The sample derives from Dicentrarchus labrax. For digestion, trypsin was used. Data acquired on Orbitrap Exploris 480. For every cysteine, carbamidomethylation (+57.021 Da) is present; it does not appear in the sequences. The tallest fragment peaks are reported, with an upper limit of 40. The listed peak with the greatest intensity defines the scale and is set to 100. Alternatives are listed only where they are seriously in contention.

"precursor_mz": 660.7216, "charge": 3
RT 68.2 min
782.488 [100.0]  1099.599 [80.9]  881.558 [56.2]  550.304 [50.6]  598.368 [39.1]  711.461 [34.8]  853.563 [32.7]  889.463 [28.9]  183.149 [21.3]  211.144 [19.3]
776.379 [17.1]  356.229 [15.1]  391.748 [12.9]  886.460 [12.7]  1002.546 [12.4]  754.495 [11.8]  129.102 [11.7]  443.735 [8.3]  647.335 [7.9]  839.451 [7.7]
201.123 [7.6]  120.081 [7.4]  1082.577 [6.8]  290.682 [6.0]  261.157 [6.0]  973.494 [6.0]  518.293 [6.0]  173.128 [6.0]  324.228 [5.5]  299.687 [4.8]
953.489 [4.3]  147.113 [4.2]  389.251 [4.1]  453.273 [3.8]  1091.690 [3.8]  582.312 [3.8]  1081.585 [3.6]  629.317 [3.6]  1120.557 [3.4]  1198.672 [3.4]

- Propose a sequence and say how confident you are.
  RGIISALAVPLLEEEKNK
ID confidence: confident
Other candidates: none in contention

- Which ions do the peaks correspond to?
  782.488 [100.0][b8]  1099.599 [80.9][y9]  881.558 [56.2][b9]  550.304 [50.6][y9++]  598.368 [39.1][b6]  711.461 [34.8][unassigned]  853.563 [32.7][a9]  889.463 [28.9][y7]  183.149 [21.3][internal PL-CO]  211.144 [19.3][internal PL]
776.379 [17.1][y6]  356.229 [15.1][b7++]  391.748 [12.9][b8++]  886.460 [12.7][unassigned]  1002.546 [12.4][y8]  754.495 [11.8][a8]  129.102 [11.7][y1-H2O]  443.735 [8.3][unassigned]  647.335 [7.9][y5]  839.451 [7.7][unassigned]
201.123 [7.6][internal IS]  120.081 [7.4][unassigned]  1082.577 [6.8][y9-NH3]  290.682 [6.0][b6-H2O++]  261.157 [6.0][y2]  973.494 [6.0][unassigned]  518.293 [6.0][y4]  173.128 [6.0][internal IS-CO]  324.228 [5.5][internal PLL]  299.687 [4.8][b6++]
953.489 [4.3][unassigned]  147.113 [4.2][y1]  389.251 [4.1][y3]  453.273 [3.8][internal PLLE]  1091.690 [3.8][b11]  582.312 [3.8][internal PLLEE]  1081.585 [3.6][y9-H2O]  629.317 [3.6][unassigned]  1120.557 [3.4][unassigned]  1198.672 [3.4][y10]